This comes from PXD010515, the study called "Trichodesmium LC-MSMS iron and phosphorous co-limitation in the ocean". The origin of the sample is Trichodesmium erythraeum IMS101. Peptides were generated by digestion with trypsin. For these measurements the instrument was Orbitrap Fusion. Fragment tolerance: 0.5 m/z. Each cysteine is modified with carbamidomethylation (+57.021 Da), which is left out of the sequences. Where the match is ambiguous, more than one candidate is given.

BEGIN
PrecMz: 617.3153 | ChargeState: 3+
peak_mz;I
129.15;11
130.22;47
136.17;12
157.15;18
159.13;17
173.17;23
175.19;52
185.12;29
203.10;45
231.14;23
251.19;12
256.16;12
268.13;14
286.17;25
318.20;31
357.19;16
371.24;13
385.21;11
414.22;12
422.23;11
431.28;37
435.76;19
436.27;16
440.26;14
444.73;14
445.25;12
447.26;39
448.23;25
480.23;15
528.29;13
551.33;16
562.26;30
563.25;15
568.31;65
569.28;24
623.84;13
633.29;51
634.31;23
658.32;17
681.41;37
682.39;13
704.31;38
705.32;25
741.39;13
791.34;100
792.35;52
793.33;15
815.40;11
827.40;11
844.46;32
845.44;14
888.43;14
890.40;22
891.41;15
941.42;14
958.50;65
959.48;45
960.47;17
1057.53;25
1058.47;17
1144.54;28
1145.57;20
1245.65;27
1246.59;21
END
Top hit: TTTATETSVNYLHIGNK (0.99)
PTMs: none; Molecular formula: C79H128N22O29; Calculated monoisotopic mass: 1848.9218 Da; Error: +1.2 ppm; Intensity explained: 48%; From protein: TPR repeat (Tery_1499, Q115N9); Observed mass: 1848.924 Da
Peak labels: [(129.15, "y1-H2O"), (136.17, "imm Y"), (175.19, "a2"), (185.12, "b2-H2O"), (203.10, "b2"), (286.17, "b3-H2O"), (318.20, "y3"), (357.19, "b4-H2O"), (414.22, "y4-NH3"), (431.28, "y4"), (480.23, "y8++"), (551.33, "y5-NH3"), (568.31, "y5"), (569.28, "y5 13C"), (681.41, "y6"), (682.39, "y6 13C"), (815.40, "y15-H2O++"), (827.40, "y7-NH3"), (844.46, "y7"), (845.44, "y7 13C"), (958.50, "y8"), (959.48, "y8 13C"), (1057.53, "y9"), (1058.47, "y9 13C"), (1144.54, "y10"), (1145.57, "y10 13C"), (1245.65, "y11"), (1246.59, "y11 13C")]